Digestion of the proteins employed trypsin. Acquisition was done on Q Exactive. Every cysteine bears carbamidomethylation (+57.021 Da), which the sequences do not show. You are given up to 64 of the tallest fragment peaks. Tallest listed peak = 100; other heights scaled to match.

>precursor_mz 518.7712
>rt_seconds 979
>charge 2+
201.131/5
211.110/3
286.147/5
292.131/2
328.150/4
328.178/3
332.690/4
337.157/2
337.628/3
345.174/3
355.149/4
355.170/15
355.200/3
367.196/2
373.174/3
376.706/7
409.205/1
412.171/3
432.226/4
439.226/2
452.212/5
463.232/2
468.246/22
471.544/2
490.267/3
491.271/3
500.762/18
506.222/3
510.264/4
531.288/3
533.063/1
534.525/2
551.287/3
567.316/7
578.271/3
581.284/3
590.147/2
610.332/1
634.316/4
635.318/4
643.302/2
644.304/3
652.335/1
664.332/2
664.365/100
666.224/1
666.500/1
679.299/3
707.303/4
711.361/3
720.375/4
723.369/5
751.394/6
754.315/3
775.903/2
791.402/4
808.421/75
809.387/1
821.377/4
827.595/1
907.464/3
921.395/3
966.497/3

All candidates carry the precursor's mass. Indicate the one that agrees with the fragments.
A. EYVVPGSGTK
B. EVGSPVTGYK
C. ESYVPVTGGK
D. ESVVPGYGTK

Candidate B, EVGSPVTGYK.

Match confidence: confident
Interpreted peaks:
211.110 → b2-H2O
332.690 → y6^2
355.200 → int. PVTG
367.196 → y3
373.174 → b4
452.212 → b5-H2O
468.246 → y4
510.264 → prec-NH3^2
551.287 → b6-H2O
567.316 → y5
652.335 → b7-H2O
664.365 → y6
751.394 → y7
791.402 → y8-NH3
808.421 → y8